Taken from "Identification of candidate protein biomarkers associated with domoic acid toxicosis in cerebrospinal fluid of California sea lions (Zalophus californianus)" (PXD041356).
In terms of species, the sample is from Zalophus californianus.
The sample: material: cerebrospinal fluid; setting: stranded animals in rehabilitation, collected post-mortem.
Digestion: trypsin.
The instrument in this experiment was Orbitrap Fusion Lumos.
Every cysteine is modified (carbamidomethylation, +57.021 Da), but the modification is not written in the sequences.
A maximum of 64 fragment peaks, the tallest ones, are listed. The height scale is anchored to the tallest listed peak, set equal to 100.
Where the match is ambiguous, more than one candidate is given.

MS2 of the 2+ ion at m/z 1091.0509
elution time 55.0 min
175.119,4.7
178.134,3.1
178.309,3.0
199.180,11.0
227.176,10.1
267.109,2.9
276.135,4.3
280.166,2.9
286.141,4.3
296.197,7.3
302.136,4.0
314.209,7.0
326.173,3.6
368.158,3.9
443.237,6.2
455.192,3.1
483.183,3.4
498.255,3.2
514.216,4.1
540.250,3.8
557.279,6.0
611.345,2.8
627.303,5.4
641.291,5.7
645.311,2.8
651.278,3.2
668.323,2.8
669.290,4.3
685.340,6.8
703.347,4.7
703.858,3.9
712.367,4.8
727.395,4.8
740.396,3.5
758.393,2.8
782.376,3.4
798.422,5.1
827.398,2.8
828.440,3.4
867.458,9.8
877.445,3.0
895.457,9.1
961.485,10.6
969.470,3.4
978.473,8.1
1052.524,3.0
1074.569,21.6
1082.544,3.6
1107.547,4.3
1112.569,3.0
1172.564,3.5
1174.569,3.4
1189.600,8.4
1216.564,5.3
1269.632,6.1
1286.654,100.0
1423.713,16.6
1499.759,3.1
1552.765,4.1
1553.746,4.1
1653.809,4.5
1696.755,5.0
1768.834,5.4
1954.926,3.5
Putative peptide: LISVDTEHPDIYLQNGPNR (confident, 99%)
Modified residues: none | Chemical formula: C95H149N27O32 | Theoretical neutral mass: 2180.0862 Da | Mass error: +0.5 ppm | Cleavages seen: 15 of 18 | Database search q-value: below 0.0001 | Observed mass: 2180.087 Da | Residues the ladder does not order: G16-N18
Matched peaks:
ion	m/z
y1	175.119
a2	199.180
b2	227.176
internal EH	267.109
b3-H2O	296.197
internal SVD	302.136
b3	314.209
internal PDI	326.173
internal TEH	368.158
y4	443.237
internal DTEH	483.183
y5-NH3	540.250
y5	557.279
b6-H2O	611.345
y6-NH3	668.323
y6	685.340
y12-H2O++	703.347
y12-NH3++	703.858
y12++	712.367
b7-H2O	740.396
b7	758.393
y7	798.422
y14++	827.398
a8	867.458
b8-H2O	877.445
b8	895.457
y8	961.485
y17-NH3++	969.470
y9	1074.569
precursor-NH3++	1082.544
b10	1107.547
y10-NH3	1172.564
y10	1189.600
y11-NH3	1269.632
y11	1286.654
y12	1423.713
y13	1552.765
y14	1653.809
y15	1768.834
y17	1954.926